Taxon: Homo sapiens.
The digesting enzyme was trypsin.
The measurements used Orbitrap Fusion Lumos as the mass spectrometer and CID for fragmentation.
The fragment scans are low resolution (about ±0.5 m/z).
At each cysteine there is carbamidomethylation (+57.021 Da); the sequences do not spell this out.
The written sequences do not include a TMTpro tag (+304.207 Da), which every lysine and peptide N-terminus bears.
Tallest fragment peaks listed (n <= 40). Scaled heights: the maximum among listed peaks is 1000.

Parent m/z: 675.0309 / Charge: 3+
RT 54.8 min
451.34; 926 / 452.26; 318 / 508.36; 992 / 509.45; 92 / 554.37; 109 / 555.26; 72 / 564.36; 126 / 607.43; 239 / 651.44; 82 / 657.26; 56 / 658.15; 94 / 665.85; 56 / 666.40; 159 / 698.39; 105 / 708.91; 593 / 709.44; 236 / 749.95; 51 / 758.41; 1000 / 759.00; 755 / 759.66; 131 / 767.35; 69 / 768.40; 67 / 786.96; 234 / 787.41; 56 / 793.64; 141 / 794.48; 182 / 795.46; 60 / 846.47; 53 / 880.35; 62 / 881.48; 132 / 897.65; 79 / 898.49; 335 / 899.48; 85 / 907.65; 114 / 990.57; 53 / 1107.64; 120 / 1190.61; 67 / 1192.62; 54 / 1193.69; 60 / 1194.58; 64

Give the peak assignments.
451.34 -> y1 | 508.36 -> y2 | 607.43 -> y3 | 846.47 -> b5 | 990.57 -> b7 | 708.91 -> b11^2 | 758.41 -> b12^2 | 452.26 -> y1+i | 509.45 -> y2+i

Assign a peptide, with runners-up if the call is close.
EEPVSSGPEEAVGK, probability 99%

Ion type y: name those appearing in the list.
y1, y2 and y3.